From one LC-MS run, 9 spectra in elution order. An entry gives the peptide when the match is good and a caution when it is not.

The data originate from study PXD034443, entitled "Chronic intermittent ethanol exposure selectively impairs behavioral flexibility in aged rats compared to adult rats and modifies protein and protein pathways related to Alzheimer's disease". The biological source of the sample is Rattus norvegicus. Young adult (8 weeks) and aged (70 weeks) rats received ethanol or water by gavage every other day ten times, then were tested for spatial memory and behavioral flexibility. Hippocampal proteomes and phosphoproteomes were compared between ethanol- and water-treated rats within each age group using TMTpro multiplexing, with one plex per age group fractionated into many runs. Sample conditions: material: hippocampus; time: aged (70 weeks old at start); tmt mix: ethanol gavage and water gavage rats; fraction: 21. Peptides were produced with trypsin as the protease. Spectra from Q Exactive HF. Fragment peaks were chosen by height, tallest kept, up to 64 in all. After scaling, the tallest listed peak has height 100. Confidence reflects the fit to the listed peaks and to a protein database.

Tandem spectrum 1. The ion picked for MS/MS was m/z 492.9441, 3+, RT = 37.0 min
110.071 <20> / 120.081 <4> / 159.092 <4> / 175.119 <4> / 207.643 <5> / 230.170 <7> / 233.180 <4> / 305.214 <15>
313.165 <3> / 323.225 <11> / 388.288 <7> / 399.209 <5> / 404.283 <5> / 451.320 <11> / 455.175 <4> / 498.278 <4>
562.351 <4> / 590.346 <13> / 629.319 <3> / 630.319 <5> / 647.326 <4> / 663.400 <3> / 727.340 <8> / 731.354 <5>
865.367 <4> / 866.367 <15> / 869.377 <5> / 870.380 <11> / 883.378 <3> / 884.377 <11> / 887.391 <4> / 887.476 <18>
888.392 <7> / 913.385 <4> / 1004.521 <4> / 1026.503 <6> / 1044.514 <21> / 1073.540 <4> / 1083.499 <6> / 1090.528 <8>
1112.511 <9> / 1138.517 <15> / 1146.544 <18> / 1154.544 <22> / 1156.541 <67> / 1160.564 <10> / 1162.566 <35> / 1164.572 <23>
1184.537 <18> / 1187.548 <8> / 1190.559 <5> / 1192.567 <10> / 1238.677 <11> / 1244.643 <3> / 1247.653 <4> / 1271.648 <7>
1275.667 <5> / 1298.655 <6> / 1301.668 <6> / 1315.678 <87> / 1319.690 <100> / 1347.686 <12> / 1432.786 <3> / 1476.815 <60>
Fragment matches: no assignments
Peptide: not identified

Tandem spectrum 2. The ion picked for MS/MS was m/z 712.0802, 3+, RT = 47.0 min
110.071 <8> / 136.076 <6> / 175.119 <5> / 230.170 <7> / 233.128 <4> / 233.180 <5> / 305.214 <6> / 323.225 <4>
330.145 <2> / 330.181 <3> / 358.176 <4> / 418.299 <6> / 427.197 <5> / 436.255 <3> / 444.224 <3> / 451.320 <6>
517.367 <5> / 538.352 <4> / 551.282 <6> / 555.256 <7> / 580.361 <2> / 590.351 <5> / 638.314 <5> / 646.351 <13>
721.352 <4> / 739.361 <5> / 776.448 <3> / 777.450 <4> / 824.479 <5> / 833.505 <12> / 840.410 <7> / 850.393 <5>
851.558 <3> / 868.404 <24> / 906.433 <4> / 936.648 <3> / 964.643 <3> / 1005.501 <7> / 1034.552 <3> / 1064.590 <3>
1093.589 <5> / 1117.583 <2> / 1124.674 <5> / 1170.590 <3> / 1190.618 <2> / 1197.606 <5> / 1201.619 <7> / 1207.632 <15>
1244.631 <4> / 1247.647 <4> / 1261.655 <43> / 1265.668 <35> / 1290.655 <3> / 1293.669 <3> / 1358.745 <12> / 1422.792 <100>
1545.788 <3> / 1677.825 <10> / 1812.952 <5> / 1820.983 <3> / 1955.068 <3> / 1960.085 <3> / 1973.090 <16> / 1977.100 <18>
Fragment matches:
y1 +K(+304.21) 451.320
y2 +S 538.352
y5 +GTQ 824.479
y7 +C(+57.02)W 1170.590
b2 +(+304.21)-K(+304.21)N 851.558
b3 +I 964.643
b4 +C(+57.02) 1124.674
y8-H2O 1265.668
a3 936.648
tag ion 305.214
Peptide: (+304.21)-K(+304.21)NIC(+57.02)WGTQSK(+304.21)
Estimated confidence: 0.85
Calculated monoisotopic mass: 2133.2186 Da
Error: +0.1 ppm
Cleavages seen: 6 of 9

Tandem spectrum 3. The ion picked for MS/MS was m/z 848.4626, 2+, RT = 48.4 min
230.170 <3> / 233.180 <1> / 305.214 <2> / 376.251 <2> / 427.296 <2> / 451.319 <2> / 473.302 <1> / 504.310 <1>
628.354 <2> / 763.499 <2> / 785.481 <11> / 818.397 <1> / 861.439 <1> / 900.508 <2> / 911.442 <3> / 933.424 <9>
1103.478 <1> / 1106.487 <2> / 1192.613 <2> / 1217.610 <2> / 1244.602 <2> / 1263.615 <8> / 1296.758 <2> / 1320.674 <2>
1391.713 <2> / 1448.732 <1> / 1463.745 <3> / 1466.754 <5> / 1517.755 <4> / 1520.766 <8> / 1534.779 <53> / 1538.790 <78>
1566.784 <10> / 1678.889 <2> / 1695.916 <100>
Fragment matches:
y1 +K(+304.21) 451.319
y4 +IAQ 763.499
y5 +D(+21.98) 900.508
y7 +YE 1192.613
y8 +Q 1320.674
b1 +(+304.21)-A 376.251
b2 +Q 504.310
b5 +YED(+21.98) 933.424
p 1695.916
tag ion 305.214
Peptide: (+304.21)-AQYEDIAQK(+304.21) + a sodium ion in place of a proton (+21.982 Da) (site open)
Estimated confidence: 0.40

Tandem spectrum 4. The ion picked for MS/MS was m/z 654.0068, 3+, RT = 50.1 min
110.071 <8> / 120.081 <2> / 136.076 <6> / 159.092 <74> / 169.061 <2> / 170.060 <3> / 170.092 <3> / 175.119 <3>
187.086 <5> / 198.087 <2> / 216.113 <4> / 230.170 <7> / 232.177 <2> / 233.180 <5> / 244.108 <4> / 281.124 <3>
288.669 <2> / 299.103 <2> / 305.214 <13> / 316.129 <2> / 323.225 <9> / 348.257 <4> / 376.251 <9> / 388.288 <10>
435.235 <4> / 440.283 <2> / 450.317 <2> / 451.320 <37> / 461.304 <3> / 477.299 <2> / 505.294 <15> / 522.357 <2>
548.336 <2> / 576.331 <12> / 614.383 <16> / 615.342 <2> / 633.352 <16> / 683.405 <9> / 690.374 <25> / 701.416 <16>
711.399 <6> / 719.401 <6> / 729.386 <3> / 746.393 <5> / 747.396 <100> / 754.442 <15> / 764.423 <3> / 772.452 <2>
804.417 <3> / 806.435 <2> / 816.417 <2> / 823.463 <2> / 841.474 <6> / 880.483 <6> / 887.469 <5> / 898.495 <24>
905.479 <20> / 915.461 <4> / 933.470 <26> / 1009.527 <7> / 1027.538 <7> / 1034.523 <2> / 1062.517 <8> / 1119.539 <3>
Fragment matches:
y1 +K(+304.21) 451.320
y2 +Y 614.383
y3 +S 701.416
y4 +A 772.452
y5 +S(-18.01) 841.474
y6 +G 898.495
y7 +E 1027.538
b1 +(+304.21)-A 376.251
b2 +E 505.294
b3 +A 576.331
b4 +G 633.352
b5 +G 690.374
b6 +G 747.396
b7 +W 933.470
b8 +E 1062.517
b9 +G 1119.539
y3-H2O 683.405
y4-H2O 754.442
y5-H2O 823.463
y6-H2O 880.483
y7-H2O 1009.527
b4-H2O 615.342
b6-H2O 729.386
b7-H2O 915.461
a1 348.257
a2 477.299
a3 548.336
a6 719.401
a7 905.479
a8 1034.523
int GS(-18.01)A 198.087
int GW-CO 216.113
int GW 244.108
int WE 316.129
immonium Y 136.076
immonium W 159.092
tag ion 305.214
Peptide: (+304.21)-AEAGGGWEGS(-18.01)ASYK(+304.21)
Estimated confidence: 0.75
Close rivals: (+304.21)-AEAGGGWEGSAS(-18.01)YK(+304.21) (0.10)
The doubt is over which residue is modified.
Organism: Rattus norvegicus

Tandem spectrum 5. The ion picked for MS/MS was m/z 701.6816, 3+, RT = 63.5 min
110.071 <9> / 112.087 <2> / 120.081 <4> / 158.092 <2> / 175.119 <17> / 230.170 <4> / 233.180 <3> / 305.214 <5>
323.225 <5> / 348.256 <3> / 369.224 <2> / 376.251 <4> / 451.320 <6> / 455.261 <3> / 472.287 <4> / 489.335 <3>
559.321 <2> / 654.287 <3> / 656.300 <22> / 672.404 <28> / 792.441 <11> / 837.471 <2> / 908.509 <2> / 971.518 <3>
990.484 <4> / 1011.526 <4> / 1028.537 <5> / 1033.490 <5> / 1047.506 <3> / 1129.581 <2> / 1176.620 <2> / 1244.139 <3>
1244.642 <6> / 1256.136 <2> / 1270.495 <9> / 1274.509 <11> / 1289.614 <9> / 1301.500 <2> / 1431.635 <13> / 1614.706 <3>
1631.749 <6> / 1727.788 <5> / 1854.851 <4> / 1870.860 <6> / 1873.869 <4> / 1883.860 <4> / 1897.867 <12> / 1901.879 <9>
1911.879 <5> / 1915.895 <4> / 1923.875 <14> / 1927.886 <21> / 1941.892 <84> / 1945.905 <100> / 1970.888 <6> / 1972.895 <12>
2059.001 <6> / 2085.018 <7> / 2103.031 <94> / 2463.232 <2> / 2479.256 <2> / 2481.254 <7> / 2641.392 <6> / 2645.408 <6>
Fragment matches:
y1 +R 175.119
y4 +PLS 472.287
y5 +S 559.321
y6 +L 672.404
y10 1028.537
y11 +T 1129.581
y12 +C(+57.02) 1289.614
y15 +STD(+21.98) 1614.706
y16 +L 1727.788
b1 +(+304.21)-A 376.251
b2 +L 489.335
b11 1431.635
b13 +LS 1631.749
y1-NH3 158.092
y4-NH3 455.261
a1 348.256
p 2103.031
immonium R-NH3 112.087
tag ion 305.214
Peptide: (+304.21)-ALSTDC(+57.02)TPSGDLSPLSR and a sodium ion in place of a proton (+21.982 Da), position not fixed by the fragments
Estimated confidence: 0.90
Organism: Rattus norvegicus

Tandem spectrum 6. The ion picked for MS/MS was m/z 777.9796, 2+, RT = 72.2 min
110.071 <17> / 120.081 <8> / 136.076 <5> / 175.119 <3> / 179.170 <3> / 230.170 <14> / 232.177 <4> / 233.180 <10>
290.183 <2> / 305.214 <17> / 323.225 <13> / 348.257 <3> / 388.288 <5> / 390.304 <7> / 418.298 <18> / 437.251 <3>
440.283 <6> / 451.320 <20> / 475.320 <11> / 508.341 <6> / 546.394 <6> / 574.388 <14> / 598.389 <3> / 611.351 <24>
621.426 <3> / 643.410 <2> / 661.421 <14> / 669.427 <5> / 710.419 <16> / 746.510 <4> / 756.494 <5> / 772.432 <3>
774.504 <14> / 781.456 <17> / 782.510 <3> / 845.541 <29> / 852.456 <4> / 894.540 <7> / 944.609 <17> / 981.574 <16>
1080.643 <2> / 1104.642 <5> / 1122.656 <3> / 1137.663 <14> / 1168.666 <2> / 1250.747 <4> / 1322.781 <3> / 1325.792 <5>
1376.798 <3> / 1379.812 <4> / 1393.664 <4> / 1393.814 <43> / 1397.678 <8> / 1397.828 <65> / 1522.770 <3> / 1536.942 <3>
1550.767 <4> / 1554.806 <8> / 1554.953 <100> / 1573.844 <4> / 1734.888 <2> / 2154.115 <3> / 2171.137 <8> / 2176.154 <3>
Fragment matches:
y1 +K(+304.21) 451.320
y2 +C(+57.02) 611.351
y3 +V 710.419
y4 +A 781.456
y5 +L 894.540
y6 +S 981.574
y7 +V 1080.643
y8 +G 1137.663
b1 +(+304.21)-L 418.298
b2 +G 475.320
b3 +V 574.388
b4 +S 661.421
b5 +L 774.504
b6 +A 845.541
b7 +V 944.609
b8 +C(+57.02) 1104.642
b4-H2O 643.410
b5-H2O 756.494
a1 390.304
a3 546.394
a5 746.510
p 1554.953
tag ion 305.214
Peptide: (+304.21)-LGVSLAVC(+57.02)K(+304.21)
Estimated confidence: 0.99
Calculated monoisotopic mass: 1553.9460 Da
Error: -0.9 ppm
Cleavages seen: 8 of 8

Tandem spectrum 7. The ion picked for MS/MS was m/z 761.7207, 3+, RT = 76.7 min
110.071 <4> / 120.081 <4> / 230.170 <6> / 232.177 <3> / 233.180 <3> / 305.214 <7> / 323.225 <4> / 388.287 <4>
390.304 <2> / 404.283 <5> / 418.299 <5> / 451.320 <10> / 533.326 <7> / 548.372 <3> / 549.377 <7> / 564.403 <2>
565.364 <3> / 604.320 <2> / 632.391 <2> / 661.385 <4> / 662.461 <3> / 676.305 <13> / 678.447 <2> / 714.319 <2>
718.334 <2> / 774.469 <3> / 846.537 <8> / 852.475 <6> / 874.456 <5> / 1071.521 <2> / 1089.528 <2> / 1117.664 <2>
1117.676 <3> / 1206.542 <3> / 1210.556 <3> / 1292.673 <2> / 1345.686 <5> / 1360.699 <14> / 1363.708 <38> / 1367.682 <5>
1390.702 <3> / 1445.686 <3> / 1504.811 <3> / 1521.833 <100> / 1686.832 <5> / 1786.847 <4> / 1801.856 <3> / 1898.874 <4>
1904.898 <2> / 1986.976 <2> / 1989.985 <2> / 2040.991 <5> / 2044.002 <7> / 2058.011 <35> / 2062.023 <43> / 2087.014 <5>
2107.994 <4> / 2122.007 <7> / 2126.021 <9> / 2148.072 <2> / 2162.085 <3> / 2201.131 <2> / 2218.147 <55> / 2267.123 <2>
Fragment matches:
y1 +K(+304.21) 451.320
y2 +N 565.364
y5 +GTE 852.475
b1 +(+304.21)-I 418.299
b2 +D 533.326
b3 +Q 661.385
b4 +L 774.469
y10-CH4SO 1445.686
y12-CH4SO 1686.832
y13-CH4SO 1801.856
b9-CH4SO 1367.682
a1 390.304
tag ion 305.214
Peptide: (+304.21)-IDQLM(+15.99)IEMDGTENK(+304.21) plus a sodium ion in place of a proton (+21.982 Da), site not determined
Estimated confidence: 0.30
Close rivals: (+304.21)-IDQLMIEM(+15.99)DGTENK(+304.21) and a sodium ion in place of a proton (+21.982 Da), position not fixed by the fragments (0.10)
The doubt is over which residue is modified.

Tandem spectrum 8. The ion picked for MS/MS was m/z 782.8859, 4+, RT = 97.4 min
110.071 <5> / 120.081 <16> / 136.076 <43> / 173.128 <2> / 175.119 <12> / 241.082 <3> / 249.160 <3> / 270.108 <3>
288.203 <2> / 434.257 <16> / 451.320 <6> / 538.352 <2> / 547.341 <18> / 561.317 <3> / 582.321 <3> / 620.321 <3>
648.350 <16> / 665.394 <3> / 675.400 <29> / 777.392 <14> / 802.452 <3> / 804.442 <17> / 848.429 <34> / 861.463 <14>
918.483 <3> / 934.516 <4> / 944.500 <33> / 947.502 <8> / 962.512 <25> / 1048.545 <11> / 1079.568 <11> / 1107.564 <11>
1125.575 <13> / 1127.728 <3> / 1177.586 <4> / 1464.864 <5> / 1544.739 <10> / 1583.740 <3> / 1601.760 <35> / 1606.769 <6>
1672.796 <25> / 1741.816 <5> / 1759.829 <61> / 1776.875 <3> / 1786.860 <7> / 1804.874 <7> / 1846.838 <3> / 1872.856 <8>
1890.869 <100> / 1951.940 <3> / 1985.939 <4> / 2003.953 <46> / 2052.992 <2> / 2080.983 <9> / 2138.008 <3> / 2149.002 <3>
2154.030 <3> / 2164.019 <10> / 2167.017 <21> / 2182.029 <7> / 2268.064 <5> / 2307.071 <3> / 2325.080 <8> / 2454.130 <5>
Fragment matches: no assignments
Peptide: not identified

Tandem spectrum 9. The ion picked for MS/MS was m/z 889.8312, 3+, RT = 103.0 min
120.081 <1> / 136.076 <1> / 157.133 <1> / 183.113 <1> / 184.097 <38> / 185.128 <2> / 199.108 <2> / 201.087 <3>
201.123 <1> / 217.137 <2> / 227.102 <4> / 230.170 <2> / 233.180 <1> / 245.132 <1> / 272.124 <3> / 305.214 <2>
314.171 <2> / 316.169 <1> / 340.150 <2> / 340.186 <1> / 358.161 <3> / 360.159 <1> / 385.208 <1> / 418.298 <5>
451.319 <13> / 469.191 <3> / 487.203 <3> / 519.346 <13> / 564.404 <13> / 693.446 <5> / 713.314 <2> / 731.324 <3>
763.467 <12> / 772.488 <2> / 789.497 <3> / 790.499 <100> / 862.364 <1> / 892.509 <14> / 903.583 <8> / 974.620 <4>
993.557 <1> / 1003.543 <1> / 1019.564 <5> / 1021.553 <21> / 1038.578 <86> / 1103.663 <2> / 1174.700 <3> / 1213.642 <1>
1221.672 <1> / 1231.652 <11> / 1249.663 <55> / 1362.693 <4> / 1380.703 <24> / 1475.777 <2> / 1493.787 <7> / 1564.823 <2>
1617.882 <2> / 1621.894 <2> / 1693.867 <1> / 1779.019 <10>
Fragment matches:
y1 +K(+304.21) 451.319
y2 +L 564.404
y3 +E 693.446
y4 +P 790.499
y5 +I 903.583
y6 +A 974.620
y7 +E 1103.663
y8 +A 1174.700
b1 +(+304.21)-I 418.298
b2 +T 519.346
b4 +PF 763.467
b5 +E 892.509
b6 +E 1021.553
b7 +K(+100.02) 1249.663
b8 +M 1380.703
b9 +I 1493.787
b10 +A 1564.823
b11 +E 1693.867
y4-H2O 772.488
b6-H2O 1003.543
b7-H2O 1231.652
b8-H2O 1362.693
b9-H2O 1475.777
a6 993.557
a7 1221.672
int IA-CO 157.133
int IA 185.128
int TP 199.108
int AE 201.087
int MI-CO 217.137
int PE 227.102
int MI 245.132
int AEA 272.124
int IAE 314.171
int MIA 316.169
int EK(+100.02)-H2O 340.150
int IPE 340.186
int EK(+100.02) 358.161
int K(+100.02)M 360.159
int IAEA 385.208
int EEK(+100.02)-H2O 469.191
int EEK(+100.02) 487.203
int PFEEK(+100.02) 731.324
int PFEEK(+100.02)M 862.364
immonium F 120.081
tag ion 305.214
Peptide: (+304.21)-ITPFEEK(+100.02)MIAEAIPELK(+304.21)
Estimated confidence: 0.90
Calculated monoisotopic mass: 2666.4738 Da
Error: -0.8 ppm
Cleavages seen: 15 of 16